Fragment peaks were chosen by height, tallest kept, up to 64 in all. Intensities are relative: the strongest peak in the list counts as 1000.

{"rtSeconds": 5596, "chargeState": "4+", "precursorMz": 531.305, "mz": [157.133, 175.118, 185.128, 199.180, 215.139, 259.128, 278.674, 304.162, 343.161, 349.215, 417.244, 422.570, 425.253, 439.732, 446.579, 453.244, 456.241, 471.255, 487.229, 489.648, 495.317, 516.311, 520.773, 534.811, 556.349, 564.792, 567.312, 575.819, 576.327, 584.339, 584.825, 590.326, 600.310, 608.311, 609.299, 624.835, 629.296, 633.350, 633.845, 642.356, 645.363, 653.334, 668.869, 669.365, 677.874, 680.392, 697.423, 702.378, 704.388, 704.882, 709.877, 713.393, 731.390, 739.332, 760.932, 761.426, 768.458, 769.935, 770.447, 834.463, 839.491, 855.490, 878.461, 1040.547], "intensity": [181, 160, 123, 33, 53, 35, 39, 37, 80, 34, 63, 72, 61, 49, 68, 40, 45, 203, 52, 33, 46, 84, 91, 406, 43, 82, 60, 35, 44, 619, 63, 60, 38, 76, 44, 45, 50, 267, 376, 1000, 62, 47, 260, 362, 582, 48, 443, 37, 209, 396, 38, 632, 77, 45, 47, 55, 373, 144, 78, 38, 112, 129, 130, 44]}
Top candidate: KLNDILAANTGRPIEVIER - very high, 99%
PTMs: none
Chemical formula: C92H160N28O29
Calculated mass: 2121.1906 Da
Share of listed intensity explained: 81%
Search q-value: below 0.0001
Neutral mass: 2121.191 Da
Residues whose order the peaks leave open: K1-D4, N9-T10, G11-R12, P13-E15
Peak labels: 157.133 = int(LA-CO), 175.118 = y1, 185.128 = int(LA), 304.162 = y2, 343.161 = int(LND), 349.215 = b6++, 417.244 = y3, 453.244 = b4-H2O, 456.241 = int(LNDI), 471.255 = b4, 516.311 = y4, 534.811 = y9++, 567.312 = b5-NH3, 576.327 = y10-H2O++, 584.339 = b5, 633.350 = y11-H2O++, 633.845 = y11-NH3++, 642.356 = y11++, 668.869 = y12-H2O++, 669.365 = y12-NH3++, 677.874 = y12++, 680.392 = b6-NH3, 697.423 = b6, 704.388 = y13-H2O++, 704.882 = y13-NH3++, 713.393 = y13++, 760.932 = y14-H2O++, 761.426 = y14-NH3++, 768.458 = b7, 769.935 = y14++, 839.491 = b8, 855.490 = y7

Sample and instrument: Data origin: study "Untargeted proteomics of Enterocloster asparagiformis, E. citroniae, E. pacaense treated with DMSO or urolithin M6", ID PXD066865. Experimental condition: material: cell lysate; treatment: vehicle (DMSO); time: 4 h. Enzyme used for proteolysis: trypsin. The mass spectrometer was Orbitrap Fusion.